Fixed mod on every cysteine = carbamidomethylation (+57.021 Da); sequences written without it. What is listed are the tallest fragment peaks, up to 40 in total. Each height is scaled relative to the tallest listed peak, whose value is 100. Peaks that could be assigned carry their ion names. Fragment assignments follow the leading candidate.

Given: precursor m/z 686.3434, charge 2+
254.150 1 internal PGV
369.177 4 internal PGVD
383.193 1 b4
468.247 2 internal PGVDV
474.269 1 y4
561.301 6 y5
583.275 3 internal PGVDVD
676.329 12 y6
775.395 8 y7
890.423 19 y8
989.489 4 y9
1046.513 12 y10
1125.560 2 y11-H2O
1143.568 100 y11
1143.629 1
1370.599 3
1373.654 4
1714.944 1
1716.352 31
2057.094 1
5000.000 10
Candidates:
1) DLPGVDVDSEAVR [almost certain]
Mods: none
Chemical formula: C57H94N16O23
Monoisotopic mass: 1370.6678 Da
Precursor error: +3.3 ppm
Explained intensity: 77%
Bond coverage: 8 of 12
Measured neutral mass: 1370.672 Da

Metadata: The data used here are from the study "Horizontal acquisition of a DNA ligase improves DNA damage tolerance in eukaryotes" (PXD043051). Source organism: Adineta vaga. Sample details: material: whole animal soluble protein extract. Cleavage enzyme: trypsin. The spectra were recorded on timsTOF Pro.